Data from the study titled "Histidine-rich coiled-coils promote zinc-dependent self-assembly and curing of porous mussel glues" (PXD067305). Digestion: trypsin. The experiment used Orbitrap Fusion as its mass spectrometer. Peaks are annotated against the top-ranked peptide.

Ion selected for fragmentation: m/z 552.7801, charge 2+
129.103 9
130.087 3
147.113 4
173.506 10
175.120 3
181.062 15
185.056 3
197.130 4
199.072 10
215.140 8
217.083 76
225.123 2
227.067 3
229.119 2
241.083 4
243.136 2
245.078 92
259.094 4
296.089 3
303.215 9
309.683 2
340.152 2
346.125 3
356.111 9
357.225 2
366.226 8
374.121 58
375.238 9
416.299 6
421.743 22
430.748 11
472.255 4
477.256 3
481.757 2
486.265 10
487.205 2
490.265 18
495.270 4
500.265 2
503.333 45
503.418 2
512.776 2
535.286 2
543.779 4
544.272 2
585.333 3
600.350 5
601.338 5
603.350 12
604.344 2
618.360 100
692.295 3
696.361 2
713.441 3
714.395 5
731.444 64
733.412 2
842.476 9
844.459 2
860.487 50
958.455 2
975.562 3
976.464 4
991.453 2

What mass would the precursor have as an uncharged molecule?
1103.546 Da, obtained as 2 × (m/z − 1.00728).

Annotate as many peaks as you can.
147.11: y1+ +K, 303.22: y2+ +R, 416.30: y3+ +I, 503.33: y4+ +S, 618.36: y5+ +D, 309.68: y5++, 731.44: y6+ +I, 366.23: y6++, 860.49: y7+ +E, 430.75: y7++, 495.27: y8++ +E, 245.08: b2+ +DE, 374.12: b3+ +E, 487.21: b4+ +I, 958.46: b8+, 129.10: y1-H2O+, 130.09: y1-NH3+, 600.35: y5-H2O+, 601.34: y5-NH3+, 842.48: y7-H2O+, 421.74: y7-H2O++, 486.27: y8-H2O++, 227.07: b2-H2O+, 356.11: b3-H2O+, 217.08: a2+, 346.13: a3+, 543.78: prec-H2O++, 544.27: prec-NH3++, 215.14: internal EI-CO, 225.12: internal EI-H2O, 229.12: internal ID, 241.08: internal EE-H2O, 243.14: internal EI, 259.09: internal EE, 357.23: internal SIR, 472.26: internal DSIR

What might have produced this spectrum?
DEEIDSIRK - 99%